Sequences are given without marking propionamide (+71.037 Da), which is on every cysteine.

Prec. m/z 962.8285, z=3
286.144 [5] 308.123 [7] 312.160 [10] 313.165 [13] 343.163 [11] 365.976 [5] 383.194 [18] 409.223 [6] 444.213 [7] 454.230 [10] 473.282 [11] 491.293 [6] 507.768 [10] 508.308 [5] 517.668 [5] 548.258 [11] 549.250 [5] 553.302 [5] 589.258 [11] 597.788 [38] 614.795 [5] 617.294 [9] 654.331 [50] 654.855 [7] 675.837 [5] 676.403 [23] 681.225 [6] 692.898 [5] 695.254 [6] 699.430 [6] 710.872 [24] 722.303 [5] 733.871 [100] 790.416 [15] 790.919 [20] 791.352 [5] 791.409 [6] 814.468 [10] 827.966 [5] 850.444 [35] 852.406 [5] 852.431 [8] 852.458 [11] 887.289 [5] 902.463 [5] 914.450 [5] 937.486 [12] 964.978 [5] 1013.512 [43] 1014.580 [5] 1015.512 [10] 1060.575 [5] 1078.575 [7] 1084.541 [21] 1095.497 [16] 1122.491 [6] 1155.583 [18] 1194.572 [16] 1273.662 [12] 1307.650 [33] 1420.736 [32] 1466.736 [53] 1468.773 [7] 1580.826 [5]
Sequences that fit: {"NEVTYDPYLVLIPDVAAYCPAYVVK": 0.99}
Mods: only the fixed ones
Elemental formula: C136H204N28O39S
Calculated monoisotopic mass: 2885.4561 Da
Explained intensity: 57%
Backbone bonds with an ion: 13 of 24
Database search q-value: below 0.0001
Protein match: IgGFc-binding protein (FCGBP, Q9Y6R7)
Protein positions: 325-349
Precursor neutral mass: 2885.464 Da
Order taken from the database: N1-V3, Y5-D6, P7-L9, P13-V15, P20-A21, Y22-K25
Matched peaks:
mz,ion
343.163,b(3)
383.194,int(PDVA)
444.213,b(4)
454.230,int(PDVAA)
491.293,y(4)-NH3
508.308,y(4)
589.258,b(5)-H2O
617.294,int(PDVAAY)
676.403,y(6)
722.303,b(6)
733.871,y(13)++
790.416,y(14)++
790.919,y(14)++ 13C
850.444,y(7)
1013.512,y(8)
1084.541,y(9)
1095.497,b(9)
1155.583,y(10)
1194.572,b(10)
1307.650,b(11)
1420.736,b(12)
1466.736,y(13)

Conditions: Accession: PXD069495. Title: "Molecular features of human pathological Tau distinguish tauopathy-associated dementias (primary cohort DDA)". The sample derives from Homo sapiens. Recorded for this sample: material: cerebral cortex; clinical group: Alzheimer disease; extract: sarkosyl-insoluble fraction. Protease for the digest: trypsin. The instrument used was timsTOF Pro.